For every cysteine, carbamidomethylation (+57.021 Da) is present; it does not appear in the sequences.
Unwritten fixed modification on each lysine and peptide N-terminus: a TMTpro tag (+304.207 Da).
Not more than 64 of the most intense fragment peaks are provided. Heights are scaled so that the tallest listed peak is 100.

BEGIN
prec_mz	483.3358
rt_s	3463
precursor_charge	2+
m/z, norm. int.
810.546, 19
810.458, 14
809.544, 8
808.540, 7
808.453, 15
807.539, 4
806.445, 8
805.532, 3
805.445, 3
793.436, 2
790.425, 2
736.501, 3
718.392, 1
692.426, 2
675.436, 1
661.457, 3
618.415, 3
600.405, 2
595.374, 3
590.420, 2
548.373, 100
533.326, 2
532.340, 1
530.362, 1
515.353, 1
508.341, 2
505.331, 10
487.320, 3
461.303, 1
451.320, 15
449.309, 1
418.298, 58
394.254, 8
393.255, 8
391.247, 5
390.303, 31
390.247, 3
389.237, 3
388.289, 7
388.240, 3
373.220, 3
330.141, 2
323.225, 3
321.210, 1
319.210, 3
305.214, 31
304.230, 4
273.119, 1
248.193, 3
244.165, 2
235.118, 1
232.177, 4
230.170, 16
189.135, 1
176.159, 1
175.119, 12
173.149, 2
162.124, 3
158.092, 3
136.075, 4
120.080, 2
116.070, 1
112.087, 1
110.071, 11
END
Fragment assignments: none
Best hit: not identified
Precursor neutral mass: 964.657 Da

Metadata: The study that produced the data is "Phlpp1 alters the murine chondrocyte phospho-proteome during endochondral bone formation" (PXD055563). The origin of the sample is Mus musculus. Sample conditions: material: chondrocytes; extract: total protein (unenriched); fraction: 05. The proteins underwent trypsin digestion. The measurements were made on Orbitrap Fusion Lumos.